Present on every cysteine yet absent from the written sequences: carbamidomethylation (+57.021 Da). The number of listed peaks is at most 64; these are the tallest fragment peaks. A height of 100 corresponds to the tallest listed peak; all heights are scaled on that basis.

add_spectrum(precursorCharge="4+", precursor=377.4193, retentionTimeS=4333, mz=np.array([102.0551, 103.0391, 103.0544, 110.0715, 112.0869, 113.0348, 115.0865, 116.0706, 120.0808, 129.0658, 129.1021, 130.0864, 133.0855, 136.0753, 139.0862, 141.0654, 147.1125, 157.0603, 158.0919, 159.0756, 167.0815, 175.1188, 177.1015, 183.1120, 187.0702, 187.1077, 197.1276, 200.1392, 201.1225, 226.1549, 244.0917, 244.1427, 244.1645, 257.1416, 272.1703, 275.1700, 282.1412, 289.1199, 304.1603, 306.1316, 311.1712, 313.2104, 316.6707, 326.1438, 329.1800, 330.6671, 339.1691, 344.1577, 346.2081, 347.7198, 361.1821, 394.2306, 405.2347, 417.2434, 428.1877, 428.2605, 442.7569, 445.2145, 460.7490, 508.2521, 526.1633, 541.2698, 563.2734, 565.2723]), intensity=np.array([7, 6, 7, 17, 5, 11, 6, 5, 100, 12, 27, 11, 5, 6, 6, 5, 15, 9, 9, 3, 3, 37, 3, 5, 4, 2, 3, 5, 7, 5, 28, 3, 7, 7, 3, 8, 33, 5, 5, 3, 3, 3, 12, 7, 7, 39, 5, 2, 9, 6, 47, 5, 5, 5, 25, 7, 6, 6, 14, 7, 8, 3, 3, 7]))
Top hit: HKMS(+79.97)PPPSGFGER
Confidence: 98%
Modifications: phosphorylation on S4
Chemical formula: C62H96N19O21PS
Precursor error: -0.4 ppm
Intensity explained: 51%
Bond coverage: 6 of 12
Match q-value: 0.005
From protein: Isoform 2 of Ribonucleoprotein PTB-binding 1 (RAVER1, Q8IY67-2)
Protein positions: 614-626
Precursor neutral mass: 1505.648 Da
Peak identities: 102.0551 (imm(E)); 110.0715 (imm(H)); 112.0869 (imm(R-NH3)); 120.0808 (imm(F)); 158.0919 (y1-NH3); 159.0756 (int(GE-CO)); 175.1188 (y1); 187.0702 (int(GE)); 282.1412 (b5-H3PO4++); 304.1603 (y2); 330.6671 (b6-H3PO4++); 344.1577 (y3-NH3); 361.1821 (y3); 428.1877 (b7++); 508.2521 (y4); 563.2734 (b5-H3PO4); 565.2723 (y5)

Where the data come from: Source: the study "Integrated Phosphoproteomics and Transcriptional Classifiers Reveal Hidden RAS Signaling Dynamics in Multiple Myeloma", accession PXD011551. Origin (species): Homo sapiens. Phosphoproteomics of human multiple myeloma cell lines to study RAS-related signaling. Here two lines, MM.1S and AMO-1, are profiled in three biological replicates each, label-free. Sample conditions: health: multiple myeloma; strain: AMO-1; extract: phosphopeptide enrichment (Fe3+-IMAC). Protease for the digest: trypsin. Recorded with HCD fragmentation (instrument: Q Exactive Plus).